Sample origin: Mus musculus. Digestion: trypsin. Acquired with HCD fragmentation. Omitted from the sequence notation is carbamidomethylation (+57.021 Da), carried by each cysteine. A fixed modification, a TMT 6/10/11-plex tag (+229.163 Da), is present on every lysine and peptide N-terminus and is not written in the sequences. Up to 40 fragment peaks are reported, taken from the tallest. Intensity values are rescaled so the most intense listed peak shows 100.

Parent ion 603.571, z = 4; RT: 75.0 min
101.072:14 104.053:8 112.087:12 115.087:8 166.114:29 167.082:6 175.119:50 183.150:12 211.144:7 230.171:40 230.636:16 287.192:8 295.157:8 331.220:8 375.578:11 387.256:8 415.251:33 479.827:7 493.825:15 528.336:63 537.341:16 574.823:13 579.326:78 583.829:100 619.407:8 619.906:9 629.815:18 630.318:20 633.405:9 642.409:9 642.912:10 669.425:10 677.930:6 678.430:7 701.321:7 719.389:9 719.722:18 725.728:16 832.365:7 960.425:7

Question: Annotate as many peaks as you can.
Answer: 175.119: y1 +R, 331.220: y2 +R, 166.114: y2++, 230.636: y3++ +E, 295.157: y4++ +E, 629.815: y10++, 287.192: b1 +G, 415.251: b2 +Q, 528.336: b3 +L, 493.825: b5++ +TK, 701.321: y5-NH3, 832.365: y6-NH3, 960.425: y7-NH3, 633.405: b8-H3PO4++, 387.256: a2, 101.072: immonium Q, 104.053: immonium M, 112.087: immonium R-NH3, 230.171: cleaved tag, 630.318: y10++ isotope

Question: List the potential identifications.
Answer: GQLTKS(+79.97)PLAQMEEERR, firm, 98%

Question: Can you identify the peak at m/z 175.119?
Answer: What appears at m/z 175.119 is y1, namely the last residue (R), charge 1+.